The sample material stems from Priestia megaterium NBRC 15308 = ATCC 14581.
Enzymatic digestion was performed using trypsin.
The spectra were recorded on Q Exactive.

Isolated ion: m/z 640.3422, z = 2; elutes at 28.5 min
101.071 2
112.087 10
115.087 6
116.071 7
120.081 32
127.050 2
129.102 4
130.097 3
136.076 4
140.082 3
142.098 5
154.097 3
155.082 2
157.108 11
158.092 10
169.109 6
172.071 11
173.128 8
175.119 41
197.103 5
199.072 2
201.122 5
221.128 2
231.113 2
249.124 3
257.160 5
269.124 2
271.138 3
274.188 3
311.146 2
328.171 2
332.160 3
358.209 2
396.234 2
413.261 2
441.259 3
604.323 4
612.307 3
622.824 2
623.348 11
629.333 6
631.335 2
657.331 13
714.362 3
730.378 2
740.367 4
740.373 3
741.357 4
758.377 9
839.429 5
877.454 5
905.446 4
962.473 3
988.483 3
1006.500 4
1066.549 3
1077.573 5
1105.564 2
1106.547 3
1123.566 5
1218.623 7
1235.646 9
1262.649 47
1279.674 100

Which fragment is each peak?
175.119 y1; 274.188 y2; 623.348 y5; 839.429 y7; 1066.549 y10; 1123.566 y11; 328.171 b4; 441.259 b5; 657.331 b7; 758.377 b8; 905.446 b9; 1006.500 b10; 1105.564 b11; 157.108 y1-H2O; 158.092 y1-NH3; 257.160 y2-NH3; 358.209 y3-NH3; 1106.547 y11-NH3; 197.103 b2-NH3; 311.146 b4-NH3; 740.367 b8-H2O; 741.357 b8-NH3; 988.483 b10-H2O; 413.261 a5; 629.333 a7; 730.378 a8; 877.454 a9; 1077.573 a11; 631.335 precursor-H2O++; 1279.674 precursor; 172.071 int GGG; 112.087 immonium R-NH3; 120.081 immonium F

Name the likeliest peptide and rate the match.
1. RGGGISETFTVR, probability 0.99

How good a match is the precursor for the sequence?
The expected m/z is 640.3413, making the error +1.4 ppm.

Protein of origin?
Large ribosomal subunit protein bL19 (rplS, A0A0B6AZ71), residues 51 to 62.